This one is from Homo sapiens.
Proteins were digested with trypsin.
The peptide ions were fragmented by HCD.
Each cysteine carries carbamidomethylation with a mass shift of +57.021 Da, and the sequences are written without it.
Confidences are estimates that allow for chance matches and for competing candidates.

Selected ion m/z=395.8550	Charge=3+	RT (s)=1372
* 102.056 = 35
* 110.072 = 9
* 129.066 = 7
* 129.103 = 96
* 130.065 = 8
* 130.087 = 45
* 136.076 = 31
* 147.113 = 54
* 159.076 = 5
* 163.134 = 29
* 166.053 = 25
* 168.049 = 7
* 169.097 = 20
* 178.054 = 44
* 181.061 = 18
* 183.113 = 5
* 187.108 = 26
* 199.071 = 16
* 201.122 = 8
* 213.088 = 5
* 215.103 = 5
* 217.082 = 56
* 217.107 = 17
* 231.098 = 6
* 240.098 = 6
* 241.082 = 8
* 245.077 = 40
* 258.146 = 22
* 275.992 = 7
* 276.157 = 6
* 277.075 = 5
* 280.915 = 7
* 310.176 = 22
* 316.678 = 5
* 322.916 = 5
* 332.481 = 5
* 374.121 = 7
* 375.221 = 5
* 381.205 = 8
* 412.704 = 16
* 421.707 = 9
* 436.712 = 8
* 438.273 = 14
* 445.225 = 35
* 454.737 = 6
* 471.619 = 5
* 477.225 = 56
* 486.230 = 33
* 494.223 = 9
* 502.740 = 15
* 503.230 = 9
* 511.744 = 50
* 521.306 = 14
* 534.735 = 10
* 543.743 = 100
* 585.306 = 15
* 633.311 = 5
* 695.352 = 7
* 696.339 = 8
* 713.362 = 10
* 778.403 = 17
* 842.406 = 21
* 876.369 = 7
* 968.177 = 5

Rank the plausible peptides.
VDEEQM(ox)KYK
Conf.: 99%
Not ruled out: n/a

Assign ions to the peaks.
ion	m/z
immonium E	102.056
y1-H2O	129.103
y1-NH3	130.087
immonium Y	136.076
y1	147.113
a2	187.108
b2	215.103
y2	310.176
int(DEE)	374.121
y6-H2O++	412.704
y6++	421.707
y3	438.273
y7-H2O++	477.225
y7++	486.230
y8-CH4SO++	511.744
y4-CH4SO	521.306
y8-H2O++	534.735
y8++	543.743
y4	585.306
y5-NH3	696.339
y5	713.362
y6	842.406
b7	876.369

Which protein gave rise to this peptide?
X-ray repair cross-complementing protein 5 (XRCC5, P13010), residues 326 to 334.